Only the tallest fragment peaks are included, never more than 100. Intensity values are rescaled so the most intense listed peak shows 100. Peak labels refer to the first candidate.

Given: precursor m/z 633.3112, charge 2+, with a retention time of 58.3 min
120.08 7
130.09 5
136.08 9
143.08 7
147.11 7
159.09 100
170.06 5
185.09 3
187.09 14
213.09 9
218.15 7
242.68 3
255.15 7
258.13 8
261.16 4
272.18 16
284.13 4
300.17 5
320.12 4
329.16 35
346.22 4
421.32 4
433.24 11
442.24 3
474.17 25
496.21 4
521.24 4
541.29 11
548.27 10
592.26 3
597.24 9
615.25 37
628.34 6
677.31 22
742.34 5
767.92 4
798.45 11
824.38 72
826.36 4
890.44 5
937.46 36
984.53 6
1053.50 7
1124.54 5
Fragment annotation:
ion	m/z
F immonium	120.08
y1-NH3+	130.09
b2+	143.08
y1+	147.11
W immonium	159.09
y2+	218.15
int(AW)	258.13
int(LF)	261.16
int(WL-CO)	272.18
int(WL)	300.17
b3+	329.16
y4+	433.24
b4+	442.24
y5+	548.27
y6+	677.31
y7+	824.38
y8+	937.46
Candidates:
1. AAWLFEDSQAK 99%
Modified residues: none; Calculated mass: 1264.6088 Da; Error: -0.8 ppm; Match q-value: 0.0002; Protein match: Aminopeptidase (AO090023000645, Q2UGZ9); Residues: 623-633

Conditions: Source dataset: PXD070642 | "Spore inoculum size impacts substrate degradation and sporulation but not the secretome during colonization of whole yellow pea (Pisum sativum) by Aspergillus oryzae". Species listed for the study: Lathyrus oleraceus and Aspergillus oryzae RIB40. Conditions of this sample: material: aqueous extract of colonized pea; time: 7 days; medium: whole yellow pea (solid-state fermentation). For digestion, trypsin was used. MS used: Orbitrap Exploris 480.